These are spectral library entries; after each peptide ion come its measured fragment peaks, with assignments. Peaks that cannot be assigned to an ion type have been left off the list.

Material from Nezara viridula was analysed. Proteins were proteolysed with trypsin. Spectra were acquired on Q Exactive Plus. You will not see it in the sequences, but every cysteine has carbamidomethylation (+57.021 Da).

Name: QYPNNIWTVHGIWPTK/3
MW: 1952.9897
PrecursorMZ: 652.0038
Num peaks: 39
136.075 33 imm. Y
147.113 17 y1
159.092 24 imm. W
199.107 6 int(PT)
212.103 30 int(PN)
229.093 13 int(NN)
248.159 10 y2
264.134 100 a2
274.118 27 b2-H2O
292.129 20 b2
326.145 54 int(PNN)
327.202 9 y3-H2O
345.213 71 y3
419.731 31 y7++
439.229 25 int(PNNI)
494.251 9 int(HGIW)
519.790 6 y9++
531.292 29 y4
554.963 40 y14+++
599.255 13 b5-H2O
612.829 25 y10++
625.308 6 int(PNNIW)
645.999 18 precursor-H2O+++
646.808 9 b11-H2O++
669.372 6 y11++
669.871 7 y11++ iso1
701.397 44 y6
712.342 13 b6-H2O
726.388 12 y12++
774.905 6 y13-NH3++
783.409 13 y13++
823.430 13 y14-NH3++
831.941 44 y14++
832.442 49 y14++ iso1
838.457 43 y7
937.521 16 y8
1038.572 32 y9
1098.537 5 b9-H2O
1224.651 46 y10
Match confidence: confident

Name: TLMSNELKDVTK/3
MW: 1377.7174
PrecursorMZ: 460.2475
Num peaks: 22
102.055 5 imm. E
104.053 13 imm. M
129.102 23 y1-H2O
130.086 10 y1-NH3
147.113 17 y1
187.144 100 a2
191.084 5 int(MS-CO)
215.138 16 b2
219.080 4 int(MS)
248.160 7 y2
331.125 4 int(SNE)
347.228 6 y3
462.255 5 y4
473.765 5 y8++
517.280 20 y9++
573.797 6 y10-H2O++
582.799 42 y10++
590.349 8 y5
703.434 7 y6
832.479 6 y7
946.513 5 y8
1033.555 6 y9
Match confidence: confident

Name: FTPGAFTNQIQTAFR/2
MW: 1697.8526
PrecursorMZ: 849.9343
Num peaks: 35
120.080 5 imm. F
127.086 1 int(PG-CO)
155.081 9 int(PG)
175.119 5 y1
221.128 10 a2
226.118 18 int(PGA)
249.122 5 b2
322.186 4 y2
373.186 7 int(PGAF)
393.223 5 y3
446.239 1 a5
456.223 8 b5-H2O
474.234 4 b5
494.270 11 y4
588.275 2 int(PGAFTN)
603.290 2 b6-H2O
604.307 2 y10-H2O++
622.328 15 y5
639.831 1 y11-H2O++
716.868 10 y13-H2O++
717.364 13 y13-NH3++
725.873 100 y13++
735.412 13 y6
776.397 3 y14++
840.923 2 precursor-H2O++
846.451 1 y7-NH3
863.470 10 y7
977.513 17 y8
1061.536 2 y9-NH3
1078.560 26 y9
1208.599 1 y10-NH3
1225.630 22 y10
1296.665 6 y11
1353.687 9 y12
1450.740 17 y13
Match confidence: confident